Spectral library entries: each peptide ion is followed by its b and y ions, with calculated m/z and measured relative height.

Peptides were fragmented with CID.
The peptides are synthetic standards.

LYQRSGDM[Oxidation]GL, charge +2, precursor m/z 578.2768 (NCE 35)
189.123|5 y2
277.155|28 b2
336.159|16 y3
405.213|9 b3
440.203|19 y8 2+
451.186|8 y4
484.219|43 b8 2+
508.207|9 y5
512.729|45 b9 2+
521.735|38 y9 2+
561.314|44 b4
595.239|26 y6
648.346|14 b5
705.368|16 b6
751.340|42 y7
820.395|28 b7
879.399|100 y8
967.430|12 b8
1024.452|5 b9
1042.462|6 y9

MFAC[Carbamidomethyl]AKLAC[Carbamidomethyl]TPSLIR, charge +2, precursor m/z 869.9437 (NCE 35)
279.116|2 b2
288.203|2 y2
350.153|6 b3
401.287|2 y3
411.704|1 b7 2+
488.319|4 y4
510.184|5 b4
527.238|2 b9 2+
577.761|2 b10 2+
579.837|6 y10 2+
581.221|13 b5
585.372|28 y5
615.355|4 y11 2+
626.288|2 b11 2+
669.804|2 b12 2+
686.420|21 y6
695.371|17 y12 2+
709.316|8 b6
730.889|25 y13 2+
782.888|1 b14 2+
804.423|26 y14 2+
822.400|37 b7
846.450|54 y7
893.437|18 b8
917.487|100 y8
1030.571|92 y9
1053.468|10 b9
1154.516|9 b10
1158.666|36 y10
1229.703|18 y11
1251.568|3 b11
1389.734|5 y12
1451.684|2 b13
1460.771|4 y13
1564.768|8 b14

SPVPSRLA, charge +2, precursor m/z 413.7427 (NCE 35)
185.092|8 b2
272.166|8 y5 2+
284.160|34 b3
312.677|1 b6 2+
321.700|23 y6 2+
369.219|3 b7 2+
370.227|4 y7 2+
446.272|3 y4
543.325|100 y5
642.393|9 y6

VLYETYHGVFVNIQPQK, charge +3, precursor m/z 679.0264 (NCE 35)
213.160|4 b2
275.171|1 y2
307.187|2 y5 2+
372.224|26 y3
413.743|2 y7 2+
482.232|4 b8 2+
487.277|7 y8 2+
500.283|14 y4
505.266|2 b4
531.766|9 b9 2+
565.322|3 y10 2+
605.301|11 b10 2+
606.313|8 b5
613.367|9 y5
633.851|2 y11 2+
654.835|19 b11 2+
711.856|4 b12 2+
715.383|5 y12 2+
727.410|15 y6
765.907|5 y13 2+
768.398|29 b13 2+
769.377|6 b6
826.478|5 y7
830.428|6 y14 2+
832.428|31 b14 2+
911.960|100 y15 2+
944.983|3 b16 2+
968.502|6 y16 2+
973.547|7 y8
1062.526|10 b9
1129.636|1 y10
1209.594|7 b10
1308.662|5 b11

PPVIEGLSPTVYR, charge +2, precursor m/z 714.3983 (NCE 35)
294.181|14 b3
338.182|5 y2
407.265|22 b4
437.251|2 y3
536.308|28 b5
538.298|1 y4
567.811|2 y10 2+
593.329|4 b6
617.346|2 y11 2+
635.351|36 y5
665.872|31 y12 2+
706.413|19 b7
722.383|41 y6
793.445|11 b8
835.467|18 y7
890.498|1 b9
892.489|100 y8
991.546|3 b10
1021.531|69 y9
1090.614|7 b11
1134.615|58 y10
1233.684|14 y11
1253.678|4 b12
1330.737|14 y12

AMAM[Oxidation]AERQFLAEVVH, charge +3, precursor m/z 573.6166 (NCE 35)
203.085|5 b2
255.145|4 y2
274.122|2 b3
334.192|4 y6 2+
354.214|5 y3
389.173|4 b7 2+
407.727|5 y7 2+
421.157|4 b4
453.202|16 b8 2+
471.756|4 y8 2+
483.256|25 y4
492.194|5 b5
526.736|75 b9 2+
549.806|27 y9 2+
554.293|100 y5
583.278|18 b10 2+
614.328|14 y10 2+
618.797|22 b11 2+
621.237|4 b6
649.846|26 y11 2+
667.377|43 y6
683.318|13 b12 2+
723.364|24 y12 2+
732.852|10 b13 2+
758.882|62 y13 2+
777.338|5 b7
782.387|7 b14 2+
814.446|8 y7
824.403|3 y14 2+
905.397|8 b8
942.504|3 y8
1052.465|6 b9

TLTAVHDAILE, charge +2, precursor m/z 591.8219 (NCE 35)
215.139|5 b2
261.145|42 y2
316.187|1 b3
369.693|1 b7 2+
374.229|4 y3
461.753|14 b9 2+
484.756|4 y9 2+
486.292|2 b5
518.295|46 b10 2+
560.293|2 y5
623.351|3 b6
697.352|4 y6
796.420|3 y7
809.415|12 b8
867.457|4 y8
922.499|100 b9
968.505|22 y9
1035.583|47 b10

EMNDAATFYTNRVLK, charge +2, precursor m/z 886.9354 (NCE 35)
260.197|4 y2
261.090|1 b2
359.265|6 y3
375.133|2 b3
447.264|1 y7 2+
490.160|7 b4
515.366|12 y4
520.798|3 y8 2+
561.197|4 b5
571.322|6 y9 2+
606.840|10 y10 2+
629.409|17 y5
632.234|5 b6
642.359|86 y11 2+
699.872|38 y12 2+
707.806|9 b12 2+
730.457|48 y6
733.282|7 b7
756.894|37 y13 2+
813.883|15 b14 2+
822.414|44 y14 2+
880.351|4 b8
893.520|54 y7
1040.589|67 y8
1043.414|5 b9
1141.636|100 y9
1144.462|2 b10
1212.674|58 y10
1283.711|39 y11
1398.738|6 y12
1414.606|11 b12
1512.781|5 y13
1513.674|24 b13
1626.758|33 b14
1643.821|1 y14

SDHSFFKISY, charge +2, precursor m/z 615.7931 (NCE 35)
182.081|5 y1
203.066|9 b2
269.113|35 y2
329.184|4 y5 2+
340.125|12 b3
361.151|2 b6 2+
382.197|12 y3
402.718|2 y6 2+
425.198|8 b7 2+
427.157|18 b4
446.234|4 y7 2+
481.740|91 b8 2+
510.292|32 y4
514.764|100 y8 2+
525.256|88 b9 2+
572.277|20 y9 2+
574.226|21 b5
657.361|23 y5
721.294|34 b6
804.429|30 y6
849.389|26 b7
891.461|38 y7
962.473|46 b8
1028.520|5 y8
1049.505|7 b9